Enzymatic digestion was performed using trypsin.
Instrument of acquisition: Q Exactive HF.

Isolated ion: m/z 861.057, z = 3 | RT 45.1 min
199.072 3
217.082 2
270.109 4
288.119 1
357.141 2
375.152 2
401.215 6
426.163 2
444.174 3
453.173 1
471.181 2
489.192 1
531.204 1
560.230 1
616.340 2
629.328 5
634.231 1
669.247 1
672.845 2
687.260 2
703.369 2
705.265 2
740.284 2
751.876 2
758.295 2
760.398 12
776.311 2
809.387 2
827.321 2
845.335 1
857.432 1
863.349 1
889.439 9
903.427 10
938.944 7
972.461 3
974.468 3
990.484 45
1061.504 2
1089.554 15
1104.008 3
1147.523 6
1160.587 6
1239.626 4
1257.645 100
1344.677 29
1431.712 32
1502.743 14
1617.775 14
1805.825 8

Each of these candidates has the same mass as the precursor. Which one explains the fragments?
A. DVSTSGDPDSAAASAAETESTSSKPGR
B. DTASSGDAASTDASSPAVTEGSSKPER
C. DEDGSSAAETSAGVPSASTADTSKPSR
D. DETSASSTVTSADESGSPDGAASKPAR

DTASSGDAASTDASSPAVTEGSSKPER, choice B.

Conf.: 0.99
Matched peaks:
* 401.215 = y3+
* 616.340 = y5+
* 703.369 = y6+
* 760.398 = y7+
* 889.439 = y8+
* 990.484 = y9+
* 1089.554 = y10+
* 1160.587 = y11+
* 1257.645 = y12+
* 629.328 = y12++
* 1344.677 = y13+
* 672.845 = y13++
* 1431.712 = y14+
* 1502.743 = y15+
* 751.876 = y15++
* 1617.775 = y16+
* 809.387 = y16++
* 903.427 = y18++
* 938.944 = y19++
* 974.468 = y20++
* 1104.008 = y23++
* 1147.523 = y24++
* 217.082 = b2+
* 288.119 = b3+
* 375.152 = b4+
* 634.231 = b7+
* 705.265 = b8+
* 776.311 = b9+
* 863.349 = b10+
* 1239.626 = y12-H2O+
* 199.072 = b2-H2O+
* 270.109 = b3-H2O+
* 357.141 = b4-H2O+
* 444.174 = b5-H2O+
* 687.260 = b8-H2O+
* 758.295 = b9-H2O+
* 845.335 = b10-H2O+